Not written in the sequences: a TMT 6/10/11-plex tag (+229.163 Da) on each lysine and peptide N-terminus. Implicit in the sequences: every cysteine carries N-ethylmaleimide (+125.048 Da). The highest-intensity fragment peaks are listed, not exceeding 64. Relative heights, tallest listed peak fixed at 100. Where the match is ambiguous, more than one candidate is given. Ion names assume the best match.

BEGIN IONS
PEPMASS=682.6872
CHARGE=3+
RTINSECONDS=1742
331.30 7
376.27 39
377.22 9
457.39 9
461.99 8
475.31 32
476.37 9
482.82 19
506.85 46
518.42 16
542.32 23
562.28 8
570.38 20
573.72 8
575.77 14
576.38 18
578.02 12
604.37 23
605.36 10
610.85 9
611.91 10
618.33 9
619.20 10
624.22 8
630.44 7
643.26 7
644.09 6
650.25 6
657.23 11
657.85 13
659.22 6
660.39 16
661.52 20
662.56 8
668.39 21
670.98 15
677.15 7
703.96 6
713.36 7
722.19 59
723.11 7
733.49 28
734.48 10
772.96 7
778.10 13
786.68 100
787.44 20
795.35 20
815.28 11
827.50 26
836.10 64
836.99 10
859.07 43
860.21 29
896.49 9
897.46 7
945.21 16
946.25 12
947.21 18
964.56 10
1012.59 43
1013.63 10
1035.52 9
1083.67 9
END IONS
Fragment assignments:
  376.27 y(1)+
  475.31 y(2)+
  604.37 y(3)+
  733.49 y(4)+
  896.49 y(5)+
  461.99 b(6)++
  575.77 b(7)++
  657.23 b(8)++
  722.19 b(9)++
  786.68 b(10)++
  836.10 b(11)++
  457.39 y(2)-H2O+
  377.22 y(1)+ iso1
  476.37 y(2)+ iso1
  605.36 y(3)+ iso1
  734.48 y(4)+ iso1
Possible sequences: {"HELQANCYEEVK": "99%"}
Theoretical neutral mass: 2045.0294 Da
Precursor error: +5.1 ppm
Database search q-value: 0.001
Precursor neutral mass: 2045.040 Da
Residues whose order the peaks leave open: H1-N6

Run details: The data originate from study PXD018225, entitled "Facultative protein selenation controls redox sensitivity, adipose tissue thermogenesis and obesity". Origin (species): Mus musculus. Proteolytic enzyme: trypsin. MS instrument: LTQ Orbitrap Velos | fragmentation: CID. Fragment m/z values are accurate only to about 0.5.